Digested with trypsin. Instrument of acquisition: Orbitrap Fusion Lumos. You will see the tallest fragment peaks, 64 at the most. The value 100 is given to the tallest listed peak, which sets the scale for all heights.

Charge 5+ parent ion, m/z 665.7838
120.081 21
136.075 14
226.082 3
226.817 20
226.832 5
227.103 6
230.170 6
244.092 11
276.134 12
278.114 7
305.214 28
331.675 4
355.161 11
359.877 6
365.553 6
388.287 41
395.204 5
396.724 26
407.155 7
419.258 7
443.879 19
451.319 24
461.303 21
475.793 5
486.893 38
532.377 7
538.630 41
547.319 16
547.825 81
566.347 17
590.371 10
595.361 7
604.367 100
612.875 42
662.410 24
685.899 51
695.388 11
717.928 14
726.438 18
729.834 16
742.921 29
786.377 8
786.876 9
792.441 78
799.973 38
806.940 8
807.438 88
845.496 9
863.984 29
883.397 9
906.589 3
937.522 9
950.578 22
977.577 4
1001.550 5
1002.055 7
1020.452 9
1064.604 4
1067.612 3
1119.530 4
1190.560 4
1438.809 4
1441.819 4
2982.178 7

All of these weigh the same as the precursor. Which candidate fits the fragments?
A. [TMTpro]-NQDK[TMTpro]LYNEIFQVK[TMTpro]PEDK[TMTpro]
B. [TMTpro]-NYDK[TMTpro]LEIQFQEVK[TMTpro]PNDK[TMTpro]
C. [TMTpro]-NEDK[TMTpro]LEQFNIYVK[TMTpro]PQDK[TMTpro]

Option A, [TMTpro]-NQDK[TMTpro]LYNEIFQVK[TMTpro]PEDK[TMTpro]. b and y ions matched in the spectrum: 19 for A, 5 for B and 6 for C.

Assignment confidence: 0.99
Explained peaks:
120.081 imm F
136.075 imm Y
227.103 int. PE
244.092 int. QD
276.134 int. FQ
278.114 int. YN
305.214 tag ion
396.724 y4²⁺
407.155 int. YNE
419.258 b1
451.319 y1
532.377 int. VK[TMTpro]
547.319 b2
547.825 b4²⁺
566.347 y2
595.361 b5-H2O²⁺
604.367 b5²⁺
612.875 y5²⁺
662.410 y6²⁺
685.899 b6²⁺
695.388 y3
717.928 y7-NH3²⁺
726.438 y7²⁺
742.921 b7²⁺
792.441 y4
799.973 y8²⁺
807.438 b8²⁺
863.984 b9²⁺
937.522 b10²⁺
1001.550 b11²⁺
1002.055 b11²⁺ 13C